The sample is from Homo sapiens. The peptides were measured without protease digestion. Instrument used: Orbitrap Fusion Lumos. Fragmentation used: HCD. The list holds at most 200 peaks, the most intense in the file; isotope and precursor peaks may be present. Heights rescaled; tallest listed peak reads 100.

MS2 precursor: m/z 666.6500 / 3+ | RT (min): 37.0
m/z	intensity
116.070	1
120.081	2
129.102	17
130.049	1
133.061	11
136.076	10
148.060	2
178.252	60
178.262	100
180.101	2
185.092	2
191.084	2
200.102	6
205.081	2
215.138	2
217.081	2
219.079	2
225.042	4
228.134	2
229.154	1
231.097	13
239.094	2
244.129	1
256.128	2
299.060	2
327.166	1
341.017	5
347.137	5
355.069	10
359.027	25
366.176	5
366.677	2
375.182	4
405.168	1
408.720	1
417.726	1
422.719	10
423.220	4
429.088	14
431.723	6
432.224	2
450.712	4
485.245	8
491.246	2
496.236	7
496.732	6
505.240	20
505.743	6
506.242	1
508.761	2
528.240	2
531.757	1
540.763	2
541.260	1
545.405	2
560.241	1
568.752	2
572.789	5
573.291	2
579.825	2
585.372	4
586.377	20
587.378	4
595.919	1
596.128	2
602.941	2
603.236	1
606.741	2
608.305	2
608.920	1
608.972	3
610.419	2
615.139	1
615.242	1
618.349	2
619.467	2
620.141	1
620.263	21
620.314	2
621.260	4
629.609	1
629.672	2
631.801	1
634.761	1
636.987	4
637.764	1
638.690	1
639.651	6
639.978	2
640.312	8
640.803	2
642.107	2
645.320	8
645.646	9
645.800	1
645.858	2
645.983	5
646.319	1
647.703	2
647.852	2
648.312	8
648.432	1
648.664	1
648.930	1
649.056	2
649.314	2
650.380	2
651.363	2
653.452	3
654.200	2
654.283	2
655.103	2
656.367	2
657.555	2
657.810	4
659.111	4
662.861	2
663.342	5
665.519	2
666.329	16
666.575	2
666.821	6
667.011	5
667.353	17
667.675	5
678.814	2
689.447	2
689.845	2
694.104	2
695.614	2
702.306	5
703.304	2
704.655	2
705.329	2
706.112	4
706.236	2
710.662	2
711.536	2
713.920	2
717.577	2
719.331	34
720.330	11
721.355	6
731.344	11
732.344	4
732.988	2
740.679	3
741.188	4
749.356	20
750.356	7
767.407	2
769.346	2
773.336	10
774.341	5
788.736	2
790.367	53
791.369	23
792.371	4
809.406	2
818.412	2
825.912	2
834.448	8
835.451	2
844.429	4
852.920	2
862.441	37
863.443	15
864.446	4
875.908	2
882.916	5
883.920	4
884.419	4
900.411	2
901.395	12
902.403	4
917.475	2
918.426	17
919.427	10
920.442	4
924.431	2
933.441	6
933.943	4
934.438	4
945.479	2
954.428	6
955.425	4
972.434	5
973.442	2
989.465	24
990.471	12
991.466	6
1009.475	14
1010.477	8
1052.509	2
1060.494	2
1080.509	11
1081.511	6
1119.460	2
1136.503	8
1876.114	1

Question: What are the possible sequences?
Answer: ERAQYTLM(ox)AQAVDRDTN, almost certain

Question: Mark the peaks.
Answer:
y1	133.06
Imm-Y	136.08
int. M(ox)A-CO	191.08
int. AQ	200.10
int. TL	215.14
y2-NH3	217.08
int. M(ox)A	219.08
int. M(ox)AQ	347.14
b6-H2O^2	366.18
b6-H2O^2+i	366.68
b6^2	375.18
b7-H2O^2	422.72
b7-H2O^2+i	423.22
b7^2	431.72
b7^2+i	432.22
y8-H2O^2	450.71
b4	485.25
b8-H2O^2	496.24
y4	505.24
y4+i	506.24
b9-H2O^2	531.76
b9^2	540.76
b9^2+i	541.26
y10-NH3^2	560.24
y10^2	568.75
y5-NH3	603.24
y5	620.26
a5	620.31
b11^2	640.31
parent-CH4SO^3	645.32
b5	648.31
b12^2	689.85
y6-NH3	702.31
y6-NH3+i	703.30
y6	719.33
y6+i	720.33
b6-H2O	731.34
b6-H2O+i	732.34
b6	749.36
b6+i	750.36
y7-NH3	773.34
y7-NH3+i	774.34
y7	790.37
y7+i	791.37
y7+2i	792.37
a7	834.45
a7+i	835.45
b7-H2O	844.43
b7	862.44
b7+i	863.44
b7+2i	864.45
b15^2	882.92
y8-H2O	900.41
y8-NH3	901.40
y8-NH3+i	902.40
y8	918.43
y8+i	919.43
b16-H2O^2	924.43
b16^2	933.44
b16^2+i	933.94
b16^2+2i	934.44
b8-CH4SO	945.48
y9-NH3	972.43
y9-NH3+i	973.44
y9	989.47
y9+i	990.47
y9+2i	991.47
b8	1009.48
b8+i	1010.48
b9	1080.51
b9+i	1081.51
y10	1136.50

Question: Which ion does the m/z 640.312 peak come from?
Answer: What appears at m/z 640.312 is b11^2, namely the first 11 residues (ERAQYTLMAQA), charge 2+.

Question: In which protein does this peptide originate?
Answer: Cadherin-11 (CDH11, P55287), residues 120 to 136.

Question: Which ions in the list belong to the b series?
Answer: b4, b5, b6, b7, b8, b9, b11, b12, b15 and b16.

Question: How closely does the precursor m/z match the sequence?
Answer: Calculated m/z 666.6497 implies an error of +0.5 ppm.